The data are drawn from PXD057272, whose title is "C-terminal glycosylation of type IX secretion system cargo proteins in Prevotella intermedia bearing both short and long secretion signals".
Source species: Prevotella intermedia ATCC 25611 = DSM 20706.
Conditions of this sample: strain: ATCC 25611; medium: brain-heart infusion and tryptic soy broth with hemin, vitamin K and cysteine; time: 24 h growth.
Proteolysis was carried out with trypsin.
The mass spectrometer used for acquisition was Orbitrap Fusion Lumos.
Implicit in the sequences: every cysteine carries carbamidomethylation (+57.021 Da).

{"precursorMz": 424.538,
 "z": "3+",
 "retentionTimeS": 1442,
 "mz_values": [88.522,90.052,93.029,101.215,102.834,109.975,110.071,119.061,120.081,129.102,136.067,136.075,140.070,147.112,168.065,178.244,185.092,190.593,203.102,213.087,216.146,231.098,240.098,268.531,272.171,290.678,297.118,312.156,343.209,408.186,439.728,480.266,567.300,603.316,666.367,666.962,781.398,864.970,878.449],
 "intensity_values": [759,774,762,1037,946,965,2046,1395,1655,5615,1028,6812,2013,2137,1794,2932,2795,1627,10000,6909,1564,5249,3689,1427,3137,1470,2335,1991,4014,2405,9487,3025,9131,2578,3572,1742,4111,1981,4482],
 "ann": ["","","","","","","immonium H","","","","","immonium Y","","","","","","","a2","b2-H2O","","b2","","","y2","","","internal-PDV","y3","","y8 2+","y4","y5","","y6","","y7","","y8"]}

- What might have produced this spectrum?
  TEYPDVSHAPR, probability 99%

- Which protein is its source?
  NAD-utilizing dehydrogenase (PIOMA14_I_0775, A0A0S3UIE7), residues 74 to 84 (not unique: other genes encoding it, 13).